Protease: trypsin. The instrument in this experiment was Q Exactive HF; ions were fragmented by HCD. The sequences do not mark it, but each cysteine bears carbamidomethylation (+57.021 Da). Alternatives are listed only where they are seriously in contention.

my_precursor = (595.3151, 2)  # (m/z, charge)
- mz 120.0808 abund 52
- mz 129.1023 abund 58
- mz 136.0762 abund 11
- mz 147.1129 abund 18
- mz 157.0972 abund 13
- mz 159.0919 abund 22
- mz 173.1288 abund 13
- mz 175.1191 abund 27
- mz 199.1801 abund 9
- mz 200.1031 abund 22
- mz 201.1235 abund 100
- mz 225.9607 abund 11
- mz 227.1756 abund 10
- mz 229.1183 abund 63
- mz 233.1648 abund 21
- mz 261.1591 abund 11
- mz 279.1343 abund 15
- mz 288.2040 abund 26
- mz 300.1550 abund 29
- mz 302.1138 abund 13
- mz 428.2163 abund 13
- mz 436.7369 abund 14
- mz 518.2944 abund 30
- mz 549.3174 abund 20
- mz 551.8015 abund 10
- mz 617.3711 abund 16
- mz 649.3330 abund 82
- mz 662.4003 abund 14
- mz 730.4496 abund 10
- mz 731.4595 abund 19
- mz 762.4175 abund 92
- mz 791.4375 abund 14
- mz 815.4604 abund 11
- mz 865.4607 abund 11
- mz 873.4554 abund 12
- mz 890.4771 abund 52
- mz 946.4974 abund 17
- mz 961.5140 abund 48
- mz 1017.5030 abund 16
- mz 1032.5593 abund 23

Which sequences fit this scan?
DLAQLMTEIR
Posterior probability: 99%

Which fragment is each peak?
175.1191  y1
200.1031  internal AQ
201.1235  a2
229.1183  b2
288.2040  y2
300.1550  b3
428.2163  b4
436.7369  y7-H2O++
518.2944  y4
649.3330  y5
762.4175  y6
873.4554  y7-NH3
890.4771  y7
961.5140  y8

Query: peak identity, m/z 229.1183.
At m/z 229.1183: b2, corresponding to the first 2 residues (DL), charge 1+.

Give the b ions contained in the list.
b2, b3 and b4.

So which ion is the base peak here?
That's a2 at m/z 201.1235, in other words the first 2 residues (DL), charge 1+, minus CO.